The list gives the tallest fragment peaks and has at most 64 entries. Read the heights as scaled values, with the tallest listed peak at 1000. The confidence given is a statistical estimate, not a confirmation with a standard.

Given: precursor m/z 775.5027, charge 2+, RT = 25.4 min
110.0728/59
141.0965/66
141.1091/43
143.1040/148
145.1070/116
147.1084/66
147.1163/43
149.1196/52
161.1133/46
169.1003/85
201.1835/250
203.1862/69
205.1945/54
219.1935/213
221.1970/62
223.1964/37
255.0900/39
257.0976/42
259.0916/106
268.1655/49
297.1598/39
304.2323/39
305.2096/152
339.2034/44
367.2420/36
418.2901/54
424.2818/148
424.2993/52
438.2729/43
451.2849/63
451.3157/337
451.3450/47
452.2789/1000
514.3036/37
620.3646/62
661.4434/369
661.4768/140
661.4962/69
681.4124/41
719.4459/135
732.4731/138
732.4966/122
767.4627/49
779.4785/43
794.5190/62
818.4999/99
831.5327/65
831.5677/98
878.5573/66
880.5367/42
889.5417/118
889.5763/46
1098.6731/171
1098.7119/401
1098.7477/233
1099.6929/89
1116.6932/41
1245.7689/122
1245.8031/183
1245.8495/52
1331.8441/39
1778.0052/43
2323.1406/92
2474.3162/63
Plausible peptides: {"(+304.21)-FPAVVAPIK(+304.21)": "99%"}
Mods: an iTRAQ 8-plex tag on the N-terminus and an iTRAQ 8-plex tag on K9
Error: +3.6 ppm
Share of listed intensity explained: 45%
Observed mass: 1548.991 Da
Peak annotations:
  268.1655 internal-PAV
  305.2096 whole tag
  424.2818 a1
  451.3157 y1
  452.2789 b1
  620.3646 b3
  661.4434 y3
  719.4459 b4
  732.4966 y4
  818.4999 b5
  831.5677 y5
  889.5417 b6
  1098.7119 y8
  1099.6929 b8

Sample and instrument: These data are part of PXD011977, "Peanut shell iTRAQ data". Organism of origin: Arachis hypogaea. The sample: run type: fraction series; material: shell; extract: high-pH reversed-phase peptide fraction; itraq channels: mixed treatment conditions. Proteolysis: trypsin. MS instrument: TripleTOF 5600.